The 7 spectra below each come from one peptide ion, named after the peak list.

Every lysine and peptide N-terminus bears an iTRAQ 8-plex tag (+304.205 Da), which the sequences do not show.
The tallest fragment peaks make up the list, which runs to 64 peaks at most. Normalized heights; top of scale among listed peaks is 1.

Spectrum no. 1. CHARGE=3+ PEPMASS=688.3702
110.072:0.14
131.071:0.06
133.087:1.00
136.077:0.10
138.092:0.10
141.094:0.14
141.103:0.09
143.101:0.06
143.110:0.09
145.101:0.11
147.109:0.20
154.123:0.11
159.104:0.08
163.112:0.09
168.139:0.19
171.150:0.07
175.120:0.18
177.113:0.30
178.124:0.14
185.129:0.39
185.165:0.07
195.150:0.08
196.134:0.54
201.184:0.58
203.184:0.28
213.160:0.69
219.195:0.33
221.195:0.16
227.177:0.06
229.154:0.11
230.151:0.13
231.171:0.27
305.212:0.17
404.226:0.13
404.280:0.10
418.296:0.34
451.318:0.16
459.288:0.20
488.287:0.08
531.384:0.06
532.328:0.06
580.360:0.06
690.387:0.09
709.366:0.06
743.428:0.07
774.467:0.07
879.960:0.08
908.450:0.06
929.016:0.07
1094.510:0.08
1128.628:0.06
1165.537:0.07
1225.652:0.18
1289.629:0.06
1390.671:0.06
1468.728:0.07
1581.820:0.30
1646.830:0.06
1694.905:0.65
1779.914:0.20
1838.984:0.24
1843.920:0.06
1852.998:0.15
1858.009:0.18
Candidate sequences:
#1 ILNEM(ox)RDQYEK	probable, 90%
Matched peaks:
418.296,b1
1581.820,y10-CH4SO
1225.652,y7-CH4SO
305.212,intact tag
451.318,y1
136.077,imm Y
743.428,y3
1468.728,y9-CH4SO
774.467,b4
580.360,y2
1128.628,b7-CH4SO
531.384,b2
1289.629,y7

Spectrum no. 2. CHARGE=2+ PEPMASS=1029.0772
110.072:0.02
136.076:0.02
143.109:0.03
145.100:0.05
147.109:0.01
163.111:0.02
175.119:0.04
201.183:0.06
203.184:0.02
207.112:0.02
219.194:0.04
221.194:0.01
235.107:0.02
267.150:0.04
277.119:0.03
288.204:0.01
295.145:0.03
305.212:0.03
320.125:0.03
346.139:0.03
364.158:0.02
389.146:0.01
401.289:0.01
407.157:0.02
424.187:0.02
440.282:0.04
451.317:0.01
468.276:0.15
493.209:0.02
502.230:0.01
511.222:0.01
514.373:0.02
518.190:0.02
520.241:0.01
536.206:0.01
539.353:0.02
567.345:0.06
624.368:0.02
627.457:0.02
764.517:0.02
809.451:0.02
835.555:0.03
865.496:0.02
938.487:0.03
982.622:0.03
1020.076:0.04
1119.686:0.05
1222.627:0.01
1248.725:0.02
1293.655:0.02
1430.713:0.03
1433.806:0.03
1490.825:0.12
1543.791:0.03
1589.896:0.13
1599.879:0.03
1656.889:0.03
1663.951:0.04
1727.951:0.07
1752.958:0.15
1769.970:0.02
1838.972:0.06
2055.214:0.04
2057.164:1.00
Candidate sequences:
#1 YVGGQEHFAHLLILR	confident, 99%
Matched peaks:
2057.164,p
1752.958,b13-NH3
468.276,b1
1589.896,y14
1490.825,y13
567.345,b2
1119.686,y9
1020.076,p-H2O²⁺
175.119,y1
440.282,a1
1430.713,b10
835.555,y7
1543.791,b11
982.622,y8
1656.889,b12
1433.806,y12
305.212,intact tag
938.487,b6
1248.725,y10
764.517,y6
809.451,b5
514.373,y4
1293.655,b9
1769.970,b13
624.368,b3
627.457,y5
110.072,imm H
539.353,a2
136.076,imm Y
401.289,y3
288.204,y2
1222.627,b8

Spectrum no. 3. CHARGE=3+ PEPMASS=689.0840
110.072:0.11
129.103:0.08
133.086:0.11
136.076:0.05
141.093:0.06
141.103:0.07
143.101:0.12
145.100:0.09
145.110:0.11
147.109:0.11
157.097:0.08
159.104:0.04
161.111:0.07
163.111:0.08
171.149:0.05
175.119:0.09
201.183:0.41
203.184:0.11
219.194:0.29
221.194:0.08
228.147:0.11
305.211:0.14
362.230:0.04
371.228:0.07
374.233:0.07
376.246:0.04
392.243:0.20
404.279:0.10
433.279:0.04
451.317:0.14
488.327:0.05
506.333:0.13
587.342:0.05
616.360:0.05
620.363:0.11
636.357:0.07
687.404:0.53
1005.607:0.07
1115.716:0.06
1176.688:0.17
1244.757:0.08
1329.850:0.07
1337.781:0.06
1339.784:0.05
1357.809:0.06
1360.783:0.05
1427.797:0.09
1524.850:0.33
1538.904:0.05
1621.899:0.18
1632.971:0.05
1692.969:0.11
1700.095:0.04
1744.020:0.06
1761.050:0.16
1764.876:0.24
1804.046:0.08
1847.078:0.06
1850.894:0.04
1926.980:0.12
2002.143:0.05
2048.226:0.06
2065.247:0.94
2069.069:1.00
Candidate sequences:
#1 QKLHELQEK	probable, 90%
Matched peaks:
2065.247,p
451.317,y1
305.211,intact tag
110.072,imm H
1244.757,b5
1115.716,b4
1632.971,y8
433.279,b1

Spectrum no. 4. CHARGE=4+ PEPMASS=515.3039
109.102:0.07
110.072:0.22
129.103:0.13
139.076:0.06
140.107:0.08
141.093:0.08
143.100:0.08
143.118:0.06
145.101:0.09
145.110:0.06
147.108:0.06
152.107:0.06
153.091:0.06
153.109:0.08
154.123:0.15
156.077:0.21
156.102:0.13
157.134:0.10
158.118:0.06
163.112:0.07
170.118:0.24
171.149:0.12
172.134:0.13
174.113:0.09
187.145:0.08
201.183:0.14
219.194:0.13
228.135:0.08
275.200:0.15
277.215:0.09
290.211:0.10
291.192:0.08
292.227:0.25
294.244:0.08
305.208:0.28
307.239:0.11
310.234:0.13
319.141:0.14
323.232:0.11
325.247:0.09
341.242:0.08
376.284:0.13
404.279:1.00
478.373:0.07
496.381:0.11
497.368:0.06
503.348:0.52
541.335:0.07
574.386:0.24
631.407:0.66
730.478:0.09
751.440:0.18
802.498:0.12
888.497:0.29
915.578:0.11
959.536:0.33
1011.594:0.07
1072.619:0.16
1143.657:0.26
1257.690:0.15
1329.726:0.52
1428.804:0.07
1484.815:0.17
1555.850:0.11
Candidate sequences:
#1 VVAGVANALAHKYH	confident, 99%
Matched peaks:
404.279,b1
631.407,b4
503.348,b2
959.536,y5
888.497,y4
1143.657,y7
574.386,b3
110.072,imm H
156.077,y1
751.440,y3
1484.815,y11
1072.619,y6
1257.690,y8
319.141,y2
376.284,a1
1555.850,y12
730.478,b5
228.135,int VAG

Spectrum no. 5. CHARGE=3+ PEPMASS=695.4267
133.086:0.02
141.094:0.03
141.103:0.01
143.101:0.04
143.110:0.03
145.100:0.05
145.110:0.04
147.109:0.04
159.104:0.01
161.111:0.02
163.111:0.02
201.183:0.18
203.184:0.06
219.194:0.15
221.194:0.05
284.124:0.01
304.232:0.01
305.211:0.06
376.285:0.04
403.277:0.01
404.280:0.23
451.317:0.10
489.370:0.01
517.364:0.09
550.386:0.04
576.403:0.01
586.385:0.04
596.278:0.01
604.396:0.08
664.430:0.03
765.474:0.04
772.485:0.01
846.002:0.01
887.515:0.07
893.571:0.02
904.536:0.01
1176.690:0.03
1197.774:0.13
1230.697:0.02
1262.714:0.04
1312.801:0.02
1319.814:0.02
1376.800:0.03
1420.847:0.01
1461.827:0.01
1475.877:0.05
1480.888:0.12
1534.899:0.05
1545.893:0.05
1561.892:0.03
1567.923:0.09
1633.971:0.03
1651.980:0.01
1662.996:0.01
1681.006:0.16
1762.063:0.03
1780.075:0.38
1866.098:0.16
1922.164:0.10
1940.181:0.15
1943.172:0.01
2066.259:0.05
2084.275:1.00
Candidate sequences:
#1 VLSPADKTNVK	confident, 99%
Matched peaks:
2084.275,p
404.280,b1
1681.006,y10
1197.774,y5
1480.888,y8
451.317,y1
517.364,b2
1567.923,y9
604.396,b3
887.515,b6
305.211,intact tag
1534.899,b9
586.385,b3-H2O
765.474,y4
550.386,y2
376.285,a1
1633.971,b10
664.430,y3
1319.814,b7
1312.801,y6
1662.996,y10-H2O
772.485,b5
489.370,a2
1420.847,b8
284.124,int PAD
576.403,a3

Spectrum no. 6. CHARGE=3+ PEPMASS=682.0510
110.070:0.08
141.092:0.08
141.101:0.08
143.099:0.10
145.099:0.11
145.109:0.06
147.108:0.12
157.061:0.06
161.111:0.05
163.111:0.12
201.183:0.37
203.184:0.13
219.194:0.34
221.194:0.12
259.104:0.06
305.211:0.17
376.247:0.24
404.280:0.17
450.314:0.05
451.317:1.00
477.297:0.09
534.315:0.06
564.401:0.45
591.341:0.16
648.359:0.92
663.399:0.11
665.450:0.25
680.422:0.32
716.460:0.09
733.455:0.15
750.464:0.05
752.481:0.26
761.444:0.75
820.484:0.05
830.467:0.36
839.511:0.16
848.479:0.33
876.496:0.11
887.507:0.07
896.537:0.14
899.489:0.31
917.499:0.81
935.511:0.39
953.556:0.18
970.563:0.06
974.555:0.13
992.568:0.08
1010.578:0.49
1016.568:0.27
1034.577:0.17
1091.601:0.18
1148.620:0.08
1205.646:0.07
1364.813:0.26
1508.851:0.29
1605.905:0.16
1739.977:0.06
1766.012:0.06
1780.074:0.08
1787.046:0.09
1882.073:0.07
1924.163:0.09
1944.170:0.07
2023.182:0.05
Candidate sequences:
#1 ATGGGLSSVGGGSSTIK	confident, 99%
Matched peaks:
451.317,y1
648.359,b5
917.499,b8-H2O
761.444,b6
1010.578,y8
564.401,y2
935.511,b8
830.467,b7-H2O
848.479,b7
1016.568,b9-H2O
752.481,y4
665.450,y3
376.247,b1
953.556,y7
1091.601,b10
1034.577,b9
305.211,intact tag
839.511,y5
591.341,b4
733.455,a6
896.537,y6
477.297,b2
1148.620,b11
992.568,y8-H2O
1205.646,b12
534.315,b3
259.104,int GGGS
820.484,a7

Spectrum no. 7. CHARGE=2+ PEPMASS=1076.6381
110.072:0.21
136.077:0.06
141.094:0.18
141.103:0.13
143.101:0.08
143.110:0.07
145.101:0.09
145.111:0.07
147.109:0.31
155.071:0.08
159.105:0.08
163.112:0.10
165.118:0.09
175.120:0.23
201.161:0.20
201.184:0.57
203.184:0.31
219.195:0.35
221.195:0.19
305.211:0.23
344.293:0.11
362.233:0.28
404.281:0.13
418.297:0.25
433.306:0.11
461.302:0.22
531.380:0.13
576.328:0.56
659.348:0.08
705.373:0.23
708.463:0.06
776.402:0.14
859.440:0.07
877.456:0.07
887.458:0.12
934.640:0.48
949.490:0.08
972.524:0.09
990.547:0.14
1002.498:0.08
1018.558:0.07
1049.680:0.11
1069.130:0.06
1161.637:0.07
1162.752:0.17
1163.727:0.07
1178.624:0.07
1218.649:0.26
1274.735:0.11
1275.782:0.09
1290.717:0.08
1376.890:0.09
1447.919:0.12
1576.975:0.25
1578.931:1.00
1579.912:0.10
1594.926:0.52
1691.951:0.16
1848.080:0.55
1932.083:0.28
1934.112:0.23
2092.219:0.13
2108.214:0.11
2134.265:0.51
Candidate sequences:
#1 GVDEATIIDILTKR	confident, 99%
Matched peaks:
576.328,b3
934.640,y5
362.233,b1
1218.649,b9
1576.975,y11
175.120,y1
305.211,intact tag
705.373,b4
461.302,b2
1162.752,y7
990.547,b7
776.402,b5
1447.919,y10
433.306,a2
1049.680,y6
1376.890,y9
972.524,b7-H2O
877.456,b6
859.440,b6-H2O
708.463,y3

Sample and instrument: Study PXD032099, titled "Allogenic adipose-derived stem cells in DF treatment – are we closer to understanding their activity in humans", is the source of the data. Biological source: Homo sapiens. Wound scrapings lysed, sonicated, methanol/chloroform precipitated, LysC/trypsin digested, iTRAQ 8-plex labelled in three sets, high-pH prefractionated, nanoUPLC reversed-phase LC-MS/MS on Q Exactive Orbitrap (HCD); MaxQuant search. Cleavage enzyme: trypsin. Mass spectrometer used: Q Exactive. Multiply charged fragments may be listed at their singly charged m/z, since the data were charge-deconvoluted.